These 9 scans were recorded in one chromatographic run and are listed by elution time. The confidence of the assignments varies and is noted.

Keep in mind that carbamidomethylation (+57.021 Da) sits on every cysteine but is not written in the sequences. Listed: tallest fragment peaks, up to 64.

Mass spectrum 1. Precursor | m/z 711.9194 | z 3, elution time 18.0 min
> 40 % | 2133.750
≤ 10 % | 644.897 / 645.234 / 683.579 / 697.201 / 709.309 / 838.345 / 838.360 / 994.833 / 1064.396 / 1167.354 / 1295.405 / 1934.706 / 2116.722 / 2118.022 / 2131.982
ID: SNHY[Phospho]DPEEDEEYY[Phospho]RK - 45%; or SNHY[Phospho]DPEEDEEY[Phospho]YRK - 40%
Too few site-determining ions to place the modification firmly.
Observed mass: 2132.736 Da
Ions assigned (first sequence): 644.90 (y(13)(3+)), 645.23 (y(13)(3+) iso1), 697.20 (b(5)), 709.31 (y(4)), 838.35 (y(5)), 1064.40 (y(7)-18), 1167.35 (b(9)), 2133.75 (p)

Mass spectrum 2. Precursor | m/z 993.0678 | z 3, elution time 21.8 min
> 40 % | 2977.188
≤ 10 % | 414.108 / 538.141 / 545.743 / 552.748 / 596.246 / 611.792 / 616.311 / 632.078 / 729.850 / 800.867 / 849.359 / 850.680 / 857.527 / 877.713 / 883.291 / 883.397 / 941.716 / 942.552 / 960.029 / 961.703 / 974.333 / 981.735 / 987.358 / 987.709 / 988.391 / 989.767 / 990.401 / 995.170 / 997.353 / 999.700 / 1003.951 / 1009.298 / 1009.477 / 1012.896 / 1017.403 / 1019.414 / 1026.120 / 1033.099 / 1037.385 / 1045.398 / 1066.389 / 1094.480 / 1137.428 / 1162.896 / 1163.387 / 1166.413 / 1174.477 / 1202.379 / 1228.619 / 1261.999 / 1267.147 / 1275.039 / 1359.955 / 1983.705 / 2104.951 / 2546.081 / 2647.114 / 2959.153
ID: YST[Phospho]PTY[Phospho]TGGQSESHVQSASEDTVTER - 20%; or YS[Phospho]TPTY[Phospho]TGGQSESHVQSASEDTVTER - 10%; or Y[Phospho]STPTY[Phospho]TGGQSESHVQSASEDTVTER - 10%
Too few site-determining ions to place the modification firmly.
Observed mass: 2976.182 Da
Ions assigned (first sequence): 414.11 (b(3)-18), 611.79 (y(11)(2+)), 729.85 (y(13)(2+)), 1094.48 (y(10)), 1174.48 (y(21)(2+)), 2104.95 (y(20)), 2546.08 (y(23)), 2977.19 (p)

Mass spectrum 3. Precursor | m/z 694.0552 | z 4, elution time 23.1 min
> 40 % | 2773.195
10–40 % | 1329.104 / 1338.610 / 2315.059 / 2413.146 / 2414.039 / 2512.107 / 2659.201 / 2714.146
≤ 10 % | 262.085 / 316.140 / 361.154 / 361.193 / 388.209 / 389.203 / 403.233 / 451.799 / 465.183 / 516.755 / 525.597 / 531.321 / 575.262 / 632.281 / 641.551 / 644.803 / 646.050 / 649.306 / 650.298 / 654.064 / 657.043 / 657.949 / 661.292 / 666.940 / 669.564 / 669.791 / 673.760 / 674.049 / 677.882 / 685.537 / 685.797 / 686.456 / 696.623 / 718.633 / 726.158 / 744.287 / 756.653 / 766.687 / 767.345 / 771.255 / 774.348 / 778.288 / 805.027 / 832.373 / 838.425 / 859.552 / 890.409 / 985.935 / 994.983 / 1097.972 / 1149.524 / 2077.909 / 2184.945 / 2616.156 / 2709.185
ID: NM[Oxidation]VDLVNTHHLHS[Phospho]SSDDEDDRLK - 35%; or NM[Oxidation]VDLVNTHHLHSS[Phospho]SDDEDDRLK - 25%; or NM[Oxidation]VDLVNTHHLHSSS[Phospho]DDEDDRLK - 25%
Too few site-determining ions to place the modification firmly.
Observed mass: 2772.192 Da
Ions assigned (first sequence): 262.09 (b(2)), 361.15 (b(3)), 388.21 (y(6)(2+)), 531.32 (y(4)), 657.95 (y(16)(3+)), 666.94 (b(17)(3+)), 669.56 (p-98(4+)), 673.76 (y(11)(2+)), 766.69 (y(19)(3+)), 805.03 (y(20)(3+)), 890.41 (y(7)), 1149.52 (y(19)(2+)), 2184.95 (y(18)), 2315.06 (y(20)-98), 2512.11 (y(21)), 2773.20 (p)

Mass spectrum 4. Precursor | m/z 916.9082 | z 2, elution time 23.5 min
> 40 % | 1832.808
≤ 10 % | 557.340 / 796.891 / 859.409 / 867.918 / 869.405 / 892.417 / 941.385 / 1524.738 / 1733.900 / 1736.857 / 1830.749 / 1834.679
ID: AASPY[Phospho]SQRPAS[Phospho]PTAIR - 30%; or AAS[Phospho]PYSQRPAS[Phospho]PTAIR - 25%; or AASPYS[Phospho]QRPAS[Phospho]PTAIR - 5%
Too few site-determining ions to place the modification firmly.
Observed mass: 1831.802 Da
Ions assigned (first sequence): 557.34 (y(5)), 796.89 (y(14)-98(2+)), 867.92 (p-98(2+)), 892.42 (y(8)), 941.39 (b(8)), 1832.81 (p)

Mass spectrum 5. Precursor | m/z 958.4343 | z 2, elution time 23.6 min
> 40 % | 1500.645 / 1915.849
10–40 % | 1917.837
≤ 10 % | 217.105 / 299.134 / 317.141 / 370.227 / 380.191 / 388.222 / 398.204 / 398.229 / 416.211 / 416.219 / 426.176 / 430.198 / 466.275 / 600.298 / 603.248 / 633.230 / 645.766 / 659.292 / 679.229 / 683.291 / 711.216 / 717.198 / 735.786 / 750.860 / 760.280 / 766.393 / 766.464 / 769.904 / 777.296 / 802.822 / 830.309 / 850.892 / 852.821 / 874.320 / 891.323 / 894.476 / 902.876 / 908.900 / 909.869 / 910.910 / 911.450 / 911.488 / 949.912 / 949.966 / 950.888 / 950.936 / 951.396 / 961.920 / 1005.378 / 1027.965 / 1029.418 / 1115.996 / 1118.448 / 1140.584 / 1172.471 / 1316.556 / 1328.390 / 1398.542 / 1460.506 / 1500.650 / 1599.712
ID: SQTVPSPTINNSGQY[Phospho]SR - 99%
Calculated mass: 1914.8473 Da
Precursor error: +3.5 ppm
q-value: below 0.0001
Observed mass: 1914.854 Da
Residues the ladder does not order: S1-Q2, P5-S6, P7-T8, S12-G13, Q14-R17
Ions assigned: 299.13 (b(3)-18), 317.14 (b(3)), 398.20 (b(4)-18), 416.21 (b(4)), 600.30 (b(6)), 633.23 (y(4)), 760.28 (y(6)-17), 777.30 (y(6)), 850.89 (y(15)(2+)), 874.32 (y(7)-17), 891.32 (y(7)), 911.49 (b(9)), 949.91 (p-17(2+)), 1005.38 (y(8)), 1118.45 (y(9)), 1316.56 (y(11)), 1500.65 (y(13)), 1599.71 (y(14)), 1915.85 (p)

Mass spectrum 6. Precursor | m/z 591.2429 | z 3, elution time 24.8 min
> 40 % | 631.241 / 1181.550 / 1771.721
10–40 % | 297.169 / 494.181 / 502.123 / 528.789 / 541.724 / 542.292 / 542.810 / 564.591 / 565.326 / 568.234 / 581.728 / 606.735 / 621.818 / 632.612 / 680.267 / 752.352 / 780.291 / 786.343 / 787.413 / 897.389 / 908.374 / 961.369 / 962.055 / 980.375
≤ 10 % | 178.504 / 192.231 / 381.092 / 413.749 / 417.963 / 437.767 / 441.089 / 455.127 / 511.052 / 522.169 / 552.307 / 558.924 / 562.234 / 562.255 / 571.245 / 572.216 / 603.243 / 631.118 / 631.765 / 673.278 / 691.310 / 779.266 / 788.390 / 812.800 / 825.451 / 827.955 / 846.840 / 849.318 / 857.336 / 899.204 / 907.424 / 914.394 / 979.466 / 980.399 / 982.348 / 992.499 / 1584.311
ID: HY[Phospho]LHPEEPEY[Phospho]LGK - 90%
Calculated mass: 1770.7056 Da
Precursor error: +0.7 ppm
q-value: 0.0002
Observed mass: 1770.707 Da
Residues the ladder does not order: H1-Y2, P5-E6, P8-E9, Y10-K13
Ions assigned: 381.09 (b(2)), 494.18 (b(3)), 562.23 (y(9)-18(2+)), 571.25 (y(9)(2+)), 603.24 (a(4)), 606.74 (b(9)(2+)), 631.24 (b(4)), 786.34 (y(6)), 857.34 (b(6)), 1771.72 (p)

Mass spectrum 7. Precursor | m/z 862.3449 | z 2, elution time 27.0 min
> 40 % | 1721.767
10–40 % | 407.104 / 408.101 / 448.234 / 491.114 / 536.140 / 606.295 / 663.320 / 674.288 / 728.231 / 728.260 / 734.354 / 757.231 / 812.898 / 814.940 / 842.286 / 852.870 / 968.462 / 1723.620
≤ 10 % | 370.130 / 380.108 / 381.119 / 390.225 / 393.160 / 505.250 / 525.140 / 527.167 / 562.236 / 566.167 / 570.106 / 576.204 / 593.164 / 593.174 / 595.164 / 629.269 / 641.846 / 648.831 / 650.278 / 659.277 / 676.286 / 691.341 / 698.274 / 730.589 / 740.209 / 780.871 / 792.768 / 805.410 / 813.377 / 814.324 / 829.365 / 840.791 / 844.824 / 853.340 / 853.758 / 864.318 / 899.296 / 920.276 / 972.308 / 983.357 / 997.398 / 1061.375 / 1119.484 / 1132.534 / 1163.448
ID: YY[Phospho]EGYYAAGPGYGGR - 90%; or Y[Phospho]YEGYYAAGPGYGGR - 10%
Too few site-determining ions to place the modification firmly.
Calculated mass: 1722.6716 Da
Precursor error: +2.1 ppm
Observed mass: 1722.675 Da
Residues the ladder does not order: Y1-Y2, P10-R15
Ions assigned (first sequence): 407.10 (b(2)), 536.14 (b(3)), 593.16 (b(4)), 606.30 (y(6)), 663.32 (y(7)), 734.35 (y(8)), 805.41 (y(9)), 853.34 (p-18(2+)), 968.46 (y(10)), 972.31 (b(7)-18), 1061.38 (b(8))

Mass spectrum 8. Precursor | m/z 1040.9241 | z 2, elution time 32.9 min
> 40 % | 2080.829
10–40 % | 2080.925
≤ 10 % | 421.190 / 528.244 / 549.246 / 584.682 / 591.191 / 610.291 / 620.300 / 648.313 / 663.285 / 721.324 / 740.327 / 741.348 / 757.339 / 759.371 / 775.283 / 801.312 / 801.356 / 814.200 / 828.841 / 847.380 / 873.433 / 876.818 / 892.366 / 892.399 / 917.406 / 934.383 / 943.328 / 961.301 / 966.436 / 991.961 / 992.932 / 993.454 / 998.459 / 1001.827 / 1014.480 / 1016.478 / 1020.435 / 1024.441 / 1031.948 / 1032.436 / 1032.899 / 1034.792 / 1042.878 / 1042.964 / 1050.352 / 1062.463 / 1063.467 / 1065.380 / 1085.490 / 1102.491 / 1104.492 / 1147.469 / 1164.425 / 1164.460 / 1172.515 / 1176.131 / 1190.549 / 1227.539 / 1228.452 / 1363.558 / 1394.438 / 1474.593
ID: TDMDNQIVVSDY[Phospho]AQMDR - 50%; or TDMDNQIVVS[Phospho]DYAQMDR - 40%
Too few site-determining ions to place the modification firmly.
Observed mass: 2079.834 Da
Ions assigned (first sequence): 421.19 (y(3)), 549.25 (y(4)), 801.31 (b(7)-17), 917.41 (b(8)), 961.30 (y(7)-17), 998.46 (b(9)-18), 1016.48 (b(9)), 1065.38 (y(8)), 1085.49 (b(10)-18), 1164.43 (y(9))

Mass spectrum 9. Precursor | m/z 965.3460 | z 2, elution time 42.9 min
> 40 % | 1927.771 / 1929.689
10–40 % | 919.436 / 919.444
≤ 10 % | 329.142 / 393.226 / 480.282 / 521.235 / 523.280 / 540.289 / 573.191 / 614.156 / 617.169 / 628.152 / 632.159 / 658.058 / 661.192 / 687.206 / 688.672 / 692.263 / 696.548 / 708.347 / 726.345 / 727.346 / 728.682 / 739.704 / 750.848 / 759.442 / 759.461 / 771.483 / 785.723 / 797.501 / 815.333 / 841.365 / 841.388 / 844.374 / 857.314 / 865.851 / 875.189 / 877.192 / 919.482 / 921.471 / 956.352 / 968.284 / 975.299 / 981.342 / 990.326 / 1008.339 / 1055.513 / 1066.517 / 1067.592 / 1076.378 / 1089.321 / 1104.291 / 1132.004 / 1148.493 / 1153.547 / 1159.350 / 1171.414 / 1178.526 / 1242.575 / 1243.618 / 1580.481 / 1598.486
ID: TDGDY[Phospho]Y[Phospho]TLDDMFVSK - 90%
Calculated mass: 1928.6828 Da
Precursor error: -2.8 ppm
Observed mass: 1928.677 Da
Residues the ladder does not order: T1-D2, G3-Y5, T7-L8, D10-M11, F12-K15
Ions assigned: 480.28 (y(4)), 614.16 (b(5)-18), 632.16 (b(5)), 708.35 (y(6)-18), 726.35 (y(6)), 841.37 (y(7)), 857.31 (y(13)(2+)), 875.19 (b(6)), 956.35 (p-18(2+)), 1055.51 (y(9)), 1089.32 (b(8)), 1929.69 (p)

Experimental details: The sample is from Homo sapiens. Enzyme used for proteolysis: trypsin.